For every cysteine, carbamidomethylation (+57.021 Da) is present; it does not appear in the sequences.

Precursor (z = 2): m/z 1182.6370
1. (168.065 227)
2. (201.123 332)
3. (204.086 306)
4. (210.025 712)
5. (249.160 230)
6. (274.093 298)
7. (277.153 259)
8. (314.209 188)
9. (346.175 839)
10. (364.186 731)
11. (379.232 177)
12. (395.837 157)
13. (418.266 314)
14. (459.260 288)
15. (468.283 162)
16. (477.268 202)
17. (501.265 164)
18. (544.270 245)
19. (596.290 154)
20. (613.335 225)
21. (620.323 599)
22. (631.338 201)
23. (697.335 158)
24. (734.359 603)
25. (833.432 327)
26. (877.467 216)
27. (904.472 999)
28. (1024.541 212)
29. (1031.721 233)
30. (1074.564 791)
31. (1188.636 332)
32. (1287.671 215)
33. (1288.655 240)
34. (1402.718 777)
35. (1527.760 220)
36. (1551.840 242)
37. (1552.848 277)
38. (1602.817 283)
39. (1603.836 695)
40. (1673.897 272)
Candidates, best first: {"IYSLLTASLDVNGLAVNSDATVK": 0.99}
Chemical formula: C104H174N26O36
Theoretical neutral mass: 2363.2584 Da
From protein: Apolipoprotein B-100 isoform X1 (apobb.1, A0A1S3M8X5)
Residues the ladder does not order: I1-Y2, L5-T6, S8-L9, G13-L14, S18-D19, A20-K23
Peak identities:
201.123,internal SL
249.160,a2
277.153,b2
346.175,b3-18
364.186,b3
418.266,y4
459.260,b4-18
477.268,b4
620.323,y6
734.359,y7
833.432,y8
904.472,y9
1074.564,y11
1188.636,y12
1287.671,y13
1402.718,y14
1602.817,y16
1673.897,y17

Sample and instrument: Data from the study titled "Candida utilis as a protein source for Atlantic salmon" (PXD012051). organism=Salmo salar. The protease used was trypsin. Note that the instrument was Q Exactive.